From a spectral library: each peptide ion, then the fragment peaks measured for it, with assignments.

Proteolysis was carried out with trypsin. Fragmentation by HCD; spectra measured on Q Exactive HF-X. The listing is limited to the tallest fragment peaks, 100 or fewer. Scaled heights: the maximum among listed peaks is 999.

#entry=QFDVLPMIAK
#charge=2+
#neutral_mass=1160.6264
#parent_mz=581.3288
| M/Z | rel_int | ion |
| :-: | :-: | :-: |
| 101.073 | 196 | a1 |
| 104.054 | 75 | imm(M) |
| 110.073 | 127 |  |
| 120.083 | 482 | imm(F) |
| 129.104 | 425 | y1-18 |
| 130.088 | 167 | y1-17 |
| 136.077 | 59 |  |
| 143.120 | 66 |  |
| 147.115 | 298 | y1 |
| 173.131 | 77 |  |
| 175.122 | 96 |  |
| 183.152 | 76 |  |
| 185.168 | 424 |  |
| 187.111 | 121 |  |
| 187.146 | 175 |  |
| 197.131 | 109 |  |
| 200.142 | 77 | y2-18 |
| 201.126 | 71 | y2-17 |
| 203.122 | 136 |  |
| 211.147 | 92 |  |
| 213.163 | 245 |  |
| 214.162 | 65 |  |
| 215.142 | 138 |  |
| 217.138 | 71 |  |
| 218.153 | 268 | y2 |
| 226.158 | 226 |  |
| 228.137 | 62 |  |
| 229.102 | 143 |  |
| 230.136 | 111 |  |
| 231.116 | 363 |  |
| 233.168 | 298 |  |
| 243.138 | 59 |  |
| 245.133 | 71 |  |
| 248.142 | 223 | a2 |
| 258.127 | 55 | b2-18 |
| 259.111 | 139 | b2-17 |
| 261.161 | 95 |  |
| 267.120 | 454 |  |
| 275.175 | 72 |  |
| 276.138 | 59 | b2 |
| 295.115 | 475 |  |
| 300.922 | 59 |  |
| 302.155 | 80 |  |
| 312.123 | 129 |  |
| 325.192 | 144 |  |
| 330.187 | 145 |  |
| 331.238 | 135 | y3 |
| 337.192 | 55 |  |
| 341.685 | 59 |  |
| 342.188 | 243 | internal LPM |
| 343.201 | 77 |  |
| 354.161 | 57 |  |
| 373.146 | 87 |  |
| 373.202 | 78 |  |
| 374.139 | 244 | b3-17 |
| 379.203 | 69 |  |
| 394.185 | 636 |  |
| 397.213 | 93 |  |
| 402.251 | 53 |  |
| 413.232 | 94 |  |
| 425.207 | 224 |  |
| 445.214 | 263 |  |
| 465.753 | 124 |  |
| 470.340 | 143 |  |
| 472.223 | 100 | b4-18 |
| 473.210 | 164 | b4-17 |
| 495.242 | 64 |  |
| 501.177 | 107 |  |
| 503.178 | 79 |  |
| 513.815 | 59 |  |
| 515.338 | 99 |  |
| 519.299 | 401 |  |
| 550.342 | 119 |  |
| 556.283 | 83 |  |
| 559.335 | 851 | y5 |
| 563.317 | 87 |  |
| 572.324 | 553 | p-18^2 |
| 573.349 | 83 |  |
| 585.309 | 176 | b5-18 |
| 586.381 | 250 |  |
| 587.357 | 70 |  |
| 657.414 | 561 |  |
| 669.362 | 59 |  |
| 672.420 | 442 | y6 |
| 688.411 | 73 |  |
| 707.364 | 286 |  |
| 725.397 | 70 |  |
| 770.499 | 999 |  |
| 771.491 | 120 | y7 |
| 813.404 | 164 | b7-18 |
| 820.450 | 229 |  |
| 869.569 | 513 |  |
| 886.519 | 266 | y8 |
| 900.567 | 132 |  |
| 931.490 | 76 |  |
| 948.525 | 80 |  |
| 1016.640 | 96 |  |
| 1026.625 | 89 |  |
| 1110.545 | 137 |  |
| 1111.559 | 222 |  |
Conf.: 99%

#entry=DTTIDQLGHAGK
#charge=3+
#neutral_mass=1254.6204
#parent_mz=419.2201
| M/Z | rel_int | ion |
| :-: | :-: | :-: |
| 101.073 | 93 | imm(Q) |
| 110.073 | 176 | imm(H) |
| 119.051 | 38 |  |
| 120.083 | 113 |  |
| 126.057 | 56 |  |
| 129.068 | 37 |  |
| 129.104 | 839 | y1-18 |
| 130.089 | 44 | y1-17 |
| 133.063 | 41 |  |
| 136.078 | 407 |  |
| 141.104 | 59 |  |
| 143.120 | 99 |  |
| 144.067 | 273 |  |
| 147.046 | 33 |  |
| 147.115 | 75 | y1 |
| 156.104 | 37 |  |
| 166.064 | 38 |  |
| 169.135 | 32 |  |
| 171.079 | 46 |  |
| 171.116 | 31 |  |
| 173.131 | 599 |  |
| 175.122 | 118 |  |
| 183.116 | 95 |  |
| 187.147 | 464 |  |
| 189.089 | 288 | a2 |
| 197.131 | 37 |  |
| 199.074 | 81 | b2-18 |
| 199.183 | 49 |  |
| 201.126 | 999 |  |
| 204.138 | 76 | y2 |
| 209.106 | 26 |  |
| 215.142 | 117 |  |
| 217.085 | 106 | b2 |
| 228.138 | 31 |  |
| 229.121 | 91 |  |
| 231.152 | 39 |  |
| 243.138 | 24 |  |
| 244.096 | 70 |  |
| 259.146 | 29 |  |
| 266.128 | 26 |  |
| 273.138 | 47 |  |
| 275.175 | 90 | y3 |
| 276.173 | 190 |  |
| 282.112 | 32 |  |
| 284.106 | 46 |  |
| 294.178 | 27 |  |
| 294.679 | 50 |  |
| 299.144 | 31 |  |
| 300.122 | 79 | b3-18 |
| 300.938 | 25 |  |
| 301.133 | 176 |  |
| 323.675 | 54 |  |
| 346.699 | 39 |  |
| 347.192 | 84 | y7-17^2 |
| 357.185 | 32 |  |
| 357.222 | 29 |  |
| 368.870 | 53 |  |
| 375.240 | 111 |  |
| 376.173 | 131 |  |
| 386.220 | 177 |  |
| 395.199 | 34 |  |
| 401.538 | 25 |  |
| 407.211 | 42 |  |
| 409.225 | 87 |  |
| 412.236 | 53 | y4 |
| 413.219 | 122 | y8^2 |
| 416.750 | 39 |  |
| 425.754 | 34 |  |
| 434.221 | 26 |  |
| 440.224 | 65 |  |
| 448.236 | 40 |  |
| 464.199 | 75 |  |
| 469.258 | 207 | y5 |
| 486.274 | 34 |  |
| 503.305 | 73 |  |
| 513.755 | 28 |  |
| 519.276 | 29 |  |
| 520.276 | 50 |  |
| 537.284 | 165 |  |
| 551.263 | 29 |  |
| 567.254 | 37 |  |
| 582.347 | 114 | y6 |
| 588.352 | 35 |  |
| 622.302 | 34 |  |
| 636.357 | 210 |  |
| 654.283 | 40 |  |
| 675.300 | 31 |  |
| 687.340 | 168 |  |
| 693.385 | 43 | y7-17 |
| 696.415 | 37 |  |
| 710.406 | 46 | y7 |
| 713.442 | 261 |  |
| 723.367 | 25 |  |
| 724.328 | 29 |  |
| 733.331 | 34 |  |
| 751.339 | 400 |  |
| 807.414 | 25 | y8-18 |
| 825.432 | 246 | y8 |
| 847.353 | 30 |  |
| 976.395 | 109 |  |
Conf.: 99%

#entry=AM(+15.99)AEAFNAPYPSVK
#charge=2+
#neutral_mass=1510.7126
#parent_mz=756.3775
| M/Z | rel_int | ion |
| :-: | :-: | :-: |
| 101.109 | 39 | imm(K) |
| 120.083 | 49 | imm(F) |
| 127.089 | 54 |  |
| 129.104 | 571 | y1-18 |
| 130.088 | 100 | y1-17 |
| 133.088 | 37 |  |
| 136.078 | 110 | imm(Y) |
| 138.057 | 732 |  |
| 147.115 | 228 | y1 |
| 155.084 | 128 | b2-64 |
| 175.121 | 214 |  |
| 183.152 | 49 |  |
| 200.106 | 41 |  |
| 200.142 | 193 |  |
| 201.089 | 69 |  |
| 202.056 | 346 |  |
| 202.085 | 88 |  |
| 203.069 | 38 |  |
| 219.083 | 669 | b2 |
| 226.121 | 62 | b3-64 |
| 228.137 | 60 |  |
| 228.174 | 58 | y2-18 |
| 246.185 | 51 | y2 |
| 247.148 | 54 |  |
| 254.154 | 55 |  |
| 258.148 | 55 |  |
| 272.130 | 75 | internal AEA |
| 276.159 | 67 |  |
| 290.121 | 308 | b3 |
| 300.931 | 60 |  |
| 303.208 | 42 |  |
| 316.130 | 52 |  |
| 317.112 | 198 |  |
| 329.188 | 54 |  |
| 333.219 | 46 | y3 |
| 347.195 | 61 |  |
| 348.126 | 77 | internal M(+15.99)AE |
| 355.167 | 52 | b4-64 |
| 371.163 | 42 |  |
| 387.276 | 104 |  |
| 391.172 | 51 | a4 |
| 401.157 | 43 | b4-18 |
| 402.204 | 85 |  |
| 408.194 | 55 |  |
| 412.263 | 37 | y4-18 |
| 419.163 | 157 | b4 |
| 426.205 | 146 | b5-64 |
| 430.204 | 80 |  |
| 430.271 | 628 | y4 |
| 439.275 | 81 |  |
| 440.223 | 49 |  |
| 454.241 | 38 |  |
| 457.283 | 999 |  |
| 460.285 | 47 |  |
| 484.249 | 69 |  |
| 490.200 | 73 | b5 |
| 525.289 | 73 |  |
| 526.280 | 40 |  |
| 553.306 | 267 |  |
| 568.315 | 47 |  |
| 573.276 | 51 | b6-64 |
| 583.321 | 75 |  |
| 586.329 | 55 |  |
| 593.340 | 48 | y5 |
| 610.329 | 75 |  |
| 621.347 | 43 |  |
| 642.859 | 179 |  |
| 656.328 | 53 |  |
| 660.372 | 37 |  |
| 675.358 | 114 |  |
| 690.392 | 517 | y6 |
| 697.397 | 61 |  |
| 702.392 | 41 |  |
| 724.374 | 77 | p-64^2 |
| 738.434 | 91 |  |
| 739.423 | 114 |  |
| 740.403 | 192 |  |
| 742.422 | 99 |  |
| 747.909 | 47 |  |
| 761.430 | 201 | y7 |
| 803.435 | 68 |  |
| 822.351 | 56 | b8 |
| 836.451 | 45 |  |
| 845.455 | 77 |  |
| 854.438 | 73 |  |
| 870.523 | 38 |  |
| 875.476 | 262 | y8 |
| 918.464 | 112 |  |
| 958.533 | 83 |  |
| 969.592 | 43 |  |
| 1022.543 | 321 | y9 |
| 1052.562 | 37 |  |
| 1081.529 | 210 |  |
| 1093.581 | 296 | y10 |
| 1121.602 | 95 |  |
| 1140.641 | 39 |  |
| 1222.630 | 151 | y11 |
| 1284.671 | 203 |  |
| 1293.667 | 364 | y12 |
| 1383.740 | 42 |  |
Conf.: 99%

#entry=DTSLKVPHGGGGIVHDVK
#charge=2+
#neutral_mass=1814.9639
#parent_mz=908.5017
| M/Z | rel_int | ion |
| :-: | :-: | :-: |
| 100.935 | 223 |  |
| 100.944 | 75 |  |
| 100.948 | 47 |  |
| 100.996 | 30 |  |
| 129.104 | 171 | y1-18 |
| 130.287 | 31 |  |
| 136.077 | 34 |  |
| 147.115 | 49 | y1 |
| 186.126 | 73 |  |
| 214.122 | 162 |  |
| 242.189 | 55 | internal LK |
| 246.185 | 87 | y2 |
| 268.096 | 35 |  |
| 285.157 | 26 | internal GGGI |
| 286.107 | 139 | b3-18 |
| 287.101 | 30 |  |
| 300.935 | 43 |  |
| 304.118 | 97 | b3 |
| 329.219 | 23 |  |
| 336.122 | 25 |  |
| 343.202 | 59 | y3-18 |
| 358.173 | 26 |  |
| 360.229 | 371 |  |
| 361.212 | 72 | y3 |
| 371.194 | 31 |  |
| 377.187 | 98 |  |
| 386.172 | 51 |  |
| 389.207 | 34 | a4 |
| 399.193 | 212 | b4-18 |
| 417.204 | 167 | b4 |
| 434.208 | 33 |  |
| 450.167 | 106 |  |
| 458.231 | 34 |  |
| 467.190 | 24 |  |
| 475.257 | 110 |  |
| 498.272 | 97 | y4 |
| 504.214 | 28 |  |
| 515.255 | 51 |  |
| 521.243 | 52 |  |
| 529.340 | 32 |  |
| 531.224 | 35 |  |
| 532.282 | 380 |  |
| 545.299 | 135 | b5 |
| 549.238 | 224 |  |
| 586.820 | 28 | y12^2 |
| 597.344 | 43 | y5 |
| 614.339 | 32 |  |
| 616.378 | 57 | a6 |
| 618.257 | 39 |  |
| 626.359 | 162 | b6-18 |
| 629.224 | 32 |  |
| 635.285 | 27 |  |
| 644.370 | 766 | b6 |
| 646.256 | 102 |  |
| 648.304 | 23 |  |
| 663.282 | 200 |  |
| 675.365 | 33 |  |
| 677.334 | 30 |  |
| 678.319 | 124 |  |
| 695.345 | 608 |  |
| 700.414 | 49 |  |
| 717.329 | 61 |  |
| 727.309 | 23 |  |
| 728.275 | 42 |  |
| 728.407 | 23 |  |
| 734.356 | 80 |  |
| 744.343 | 42 |  |
| 745.326 | 180 |  |
| 762.352 | 474 |  |
| 777.396 | 27 | b16-17^2 |
| 785.912 | 260 | b16^2 |
| 794.414 | 72 |  |
| 800.963 | 23 |  |
| 804.399 | 50 |  |
| 812.427 | 27 |  |
| 821.456 | 43 |  |
| 835.448 | 144 | b17^2 |
| 844.449 | 52 |  |
| 850.989 | 90 | y17^2 |
| 873.422 | 52 |  |
| 874.407 | 22 |  |
| 878.489 | 35 | b8 |
| 881.498 | 37 | y9 |
| 890.451 | 129 |  |
| 891.434 | 548 |  |
| 899.494 | 144 | p-18^2 |
| 900.481 | 45 |  |
| 927.456 | 93 |  |
| 938.518 | 101 | y10 |
| 1026.524 | 57 |  |
| 1075.571 | 51 | y11 |
| 1154.618 | 58 | y12-18 |
| 1172.633 | 999 | y12 |
| 1202.570 | 26 |  |
| 1219.656 | 25 | b13 |
| 1271.702 | 147 | y13 |
| 1318.725 | 53 | b14 |
| 1399.803 | 29 | y14 |
| 1455.778 | 30 | b15 |
| 1570.812 | 31 | b16 |
Conf.: 99%

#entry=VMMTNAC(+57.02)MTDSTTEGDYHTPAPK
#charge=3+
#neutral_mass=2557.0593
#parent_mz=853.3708
| M/Z | rel_int | ion |
| :-: | :-: | :-: |
| 104.055 | 227 | imm(M) |
| 129.104 | 89 | y1-18 |
| 133.045 | 57 | imm(C(cam)) |
| 147.114 | 59 | y1 |
| 155.120 | 525 |  |
| 160.081 | 52 |  |
| 169.099 | 38 | internal PA |
| 175.122 | 44 |  |
| 187.093 | 47 |  |
| 203.124 | 999 | a2 |
| 205.102 | 76 | internal MT-28 |
| 210.028 | 59 |  |
| 215.088 | 35 | internal MT-18 |
| 216.101 | 60 | internal TN |
| 226.157 | 63 | y2-18 |
| 231.119 | 921 | b2 |
| 232.079 | 50 | internal AC(+57.02) |
| 233.098 | 129 | internal MT |
| 235.096 | 59 | internal MM-28 |
| 244.169 | 390 | y2 |
| 263.092 | 49 | internal MM |
| 264.088 | 37 | internal C(+57.02)M-28 |
| 287.139 | 99 | internal TNA |
| 288.207 | 109 |  |
| 292.080 | 48 | internal C(+57.02)M |
| 300.936 | 49 |  |
| 317.139 | 68 |  |
| 329.133 | 50 | internal MTN-18 |
| 333.197 | 43 |  |
| 346.124 | 99 | internal NAC(+57.02) |
| 347.141 | 81 | internal MTN |
| 362.161 | 94 | b3 |
| 364.138 | 56 | internal MMT |
| 390.188 | 31 |  |
| 393.132 | 35 | internal C(+57.02)MT |
| 405.185 | 48 |  |
| 412.261 | 445 | y4 |
| 418.181 | 101 | internal MTNA |
| 431.200 | 39 |  |
| 435.213 | 35 | a4 |
| 445.200 | 45 | b4-18 |
| 463.208 | 69 | b4 |
| 493.250 | 48 | y9^2 |
| 508.157 | 55 | internal C(+57.02)MTD |
| 513.310 | 190 | y5 |
| 532.240 | 35 |  |
| 536.800 | 98 |  |
| 542.215 | 75 |  |
| 549.231 | 40 |  |
| 560.221 | 68 | b5-17 |
| 561.191 | 42 |  |
| 578.210 | 57 |  |
| 579.206 | 32 |  |
| 587.360 | 119 |  |
| 608.290 | 92 | y11^2 |
| 617.262 | 35 |  |
| 627.327 | 51 |  |
| 631.265 | 67 | b6-17 |
| 648.292 | 65 | b6 |
| 650.372 | 86 | y6 |
| 702.344 | 70 |  |
| 702.836 | 40 |  |
| 730.356 | 72 |  |
| 748.371 | 78 |  |
| 759.852 | 62 | y14^2 |
| 770.996 | 47 |  |
| 801.370 | 37 | y15-18^2 |
| 810.374 | 168 | y15^2 |
| 813.437 | 127 | y7 |
| 814.679 | 33 |  |
| 835.455 | 54 |  |
| 836.440 | 119 |  |
| 843.931 | 38 |  |
| 844.429 | 60 |  |
| 866.894 | 36 | y16-18^2 |
| 875.894 | 162 | y16^2 |
| 928.467 | 57 | y8 |
| 946.906 | 84 | y17-18^2 |
| 955.912 | 292 | y17^2 |
| 982.424 | 38 | y18-18^2 |
| 985.489 | 277 | y9 |
| 991.428 | 199 | y18^2 |
| 1039.445 | 39 | y19-18^2 |
| 1048.450 | 176 | y19^2 |
| 1072.591 | 78 |  |
| 1089.968 | 64 | y20-18^2 |
| 1098.979 | 227 | y20^2 |
| 1114.527 | 164 | y10 |
| 1115.549 | 58 |  |
| 1145.609 | 45 |  |
| 1155.487 | 62 | y21-18^2 |
| 1164.502 | 191 | y21^2 |
| 1165.481 | 77 |  |
| 1215.575 | 155 | y11 |
| 1230.521 | 41 |  |
| 1316.630 | 78 | y12 |
| 1403.662 | 97 | y13 |
| 1518.683 | 94 | y14 |
| 1619.730 | 80 | y15 |
| 1750.770 | 40 | y16 |
Conf.: 99%

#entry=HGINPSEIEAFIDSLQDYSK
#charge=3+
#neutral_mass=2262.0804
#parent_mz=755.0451
| M/Z | rel_int | ion |
| :-: | :-: | :-: |
| 102.057 | 224 | imm(E) |
| 120.083 | 999 | imm(F) |
| 129.104 | 70 | y1-18 |
| 130.088 | 60 | y1-17 |
| 133.088 | 75 |  |
| 136.077 | 63 | imm(Y) |
| 147.115 | 95 | y1 |
| 171.115 | 51 | internal GI |
| 183.152 | 55 |  |
| 185.167 | 151 |  |
| 187.110 | 51 |  |
| 187.147 | 241 |  |
| 191.120 | 79 | internal AF-28 |
| 197.131 | 52 |  |
| 199.110 | 77 | y3^2 |
| 201.089 | 46 | internal EA |
| 201.126 | 61 | internal SL |
| 203.124 | 178 |  |
| 211.146 | 55 |  |
| 213.163 | 94 |  |
| 215.142 | 174 | internal EI-28 |
| 216.141 | 54 |  |
| 216.708 | 43 |  |
| 219.116 | 62 | internal AF |
| 227.106 | 197 |  |
| 229.121 | 57 | internal ID |
| 231.119 | 110 |  |
| 233.167 | 124 |  |
| 234.148 | 192 | y2 |
| 243.137 | 166 | internal EI |
| 294.652 | 149 | b6-18^2 |
| 298.141 | 82 | internal IDS-18 |
| 300.948 | 88 |  |
| 316.154 | 43 | internal IDS |
| 332.167 | 80 |  |
| 340.194 | 121 |  |
| 359.174 | 210 | b7-18^2 |
| 368.181 | 94 | b7^2 |
| 376.191 | 57 | internal FID |
| 397.214 | 160 | y3 |
| 411.228 | 44 |  |
| 422.221 | 245 | b4 |
| 424.722 | 274 | b8^2 |
| 463.225 | 44 | internal FIDS |
| 480.239 | 43 | b9-18^2 |
| 489.245 | 461 | b9^2 |
| 512.241 | 219 | y4 |
| 524.763 | 274 | b10^2 |
| 559.243 | 43 |  |
| 588.296 | 75 | b6-18 |
| 598.297 | 67 | b11^2 |
| 606.309 | 103 | b6 |
| 616.662 | 52 |  |
| 622.295 | 54 | y5-18 |
| 622.668 | 322 |  |
| 623.278 | 67 | y5-17 |
| 631.353 | 111 |  |
| 640.302 | 242 | y5 |
| 663.879 | 55 |  |
| 664.389 | 92 |  |
| 702.396 | 41 |  |
| 717.336 | 86 | b7-18 |
| 721.427 | 51 |  |
| 729.433 | 73 |  |
| 735.352 | 864 | b7 |
| 752.910 | 52 |  |
| 753.392 | 164 | y6 |
| 793.390 | 45 |  |
| 800.476 | 101 |  |
| 801.469 | 47 |  |
| 802.472 | 54 |  |
| 820.394 | 41 |  |
| 833.979 | 106 |  |
| 834.463 | 247 |  |
| 840.419 | 360 | y7 |
| 848.434 | 325 | b8 |
| 864.420 | 62 | y15-17^2 |
| 869.489 | 69 |  |
| 870.002 | 94 |  |
| 884.963 | 50 |  |
| 915.519 | 56 |  |
| 933.500 | 169 |  |
| 937.438 | 58 | y8-18 |
| 938.445 | 70 |  |
| 955.450 | 919 | y8 |
| 977.478 | 281 | b9 |
| 1030.509 | 41 | b10-18 |
| 1048.518 | 631 | b10 |
| 1051.541 | 70 |  |
| 1068.537 | 465 | y9 |
| 1167.587 | 41 | a11 |
| 1195.592 | 326 | b11 |
| 1215.606 | 265 | y10 |
| 1286.651 | 169 | y11 |
| 1287.630 | 65 |  |
| 1293.665 | 76 |  |
| 1326.745 | 86 |  |
| 1327.760 | 144 |  |
| 1328.763 | 161 |  |
| 1415.683 | 70 | y12 |
Conf.: 99%